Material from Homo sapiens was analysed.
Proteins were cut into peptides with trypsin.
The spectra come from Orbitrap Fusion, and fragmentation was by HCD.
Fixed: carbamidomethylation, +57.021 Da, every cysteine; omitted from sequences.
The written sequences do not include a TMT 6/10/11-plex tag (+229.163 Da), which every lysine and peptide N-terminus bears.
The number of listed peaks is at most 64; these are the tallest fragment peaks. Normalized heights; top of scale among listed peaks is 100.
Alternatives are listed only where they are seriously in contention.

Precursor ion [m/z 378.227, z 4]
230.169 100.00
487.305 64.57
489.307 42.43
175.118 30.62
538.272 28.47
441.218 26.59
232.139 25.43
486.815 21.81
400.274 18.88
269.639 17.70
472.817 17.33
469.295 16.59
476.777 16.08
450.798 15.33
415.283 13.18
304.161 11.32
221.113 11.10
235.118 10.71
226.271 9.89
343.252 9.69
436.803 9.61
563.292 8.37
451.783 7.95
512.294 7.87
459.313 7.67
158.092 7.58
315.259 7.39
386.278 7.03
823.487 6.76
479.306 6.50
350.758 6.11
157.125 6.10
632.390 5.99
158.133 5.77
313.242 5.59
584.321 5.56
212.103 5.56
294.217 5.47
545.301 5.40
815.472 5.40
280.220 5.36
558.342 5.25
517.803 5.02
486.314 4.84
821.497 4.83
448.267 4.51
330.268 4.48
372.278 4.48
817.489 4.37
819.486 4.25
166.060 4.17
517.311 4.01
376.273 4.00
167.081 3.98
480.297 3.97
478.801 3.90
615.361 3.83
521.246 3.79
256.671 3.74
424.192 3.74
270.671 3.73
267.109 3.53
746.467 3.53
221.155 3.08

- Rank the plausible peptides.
  IGSAGKPHER
Certainty: secure

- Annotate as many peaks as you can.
  158.092 y1-NH3+, 175.118 y1+, 221.113 y3++, 230.169 cleaved tag, 235.118 PH internal, 267.109 HE internal, 269.639 y4++, 304.161 y2+, 315.259 a1+, 343.252 b1+, 372.278 a2+, 400.274 b2+, 415.283 GK internal, 424.192 y3-NH3+, 441.218 y3+, 448.267 y5++, 459.313 a3+, 469.295 b3-H2O+, 476.777 y6++, 486.815 b6++, 487.305 b3+, 512.294 y7++, 521.246 y4-NH3+, 538.272 y4+, 558.342 b4+, 584.321 y9++, 615.361 b5+

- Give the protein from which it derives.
  Probable ATP-dependent RNA helicase DDX23 (DDX23, Q9BUQ8), residues 629 to 638.

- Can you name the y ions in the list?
  y1, y2, y3, y4, y5, y6, y7 and y9.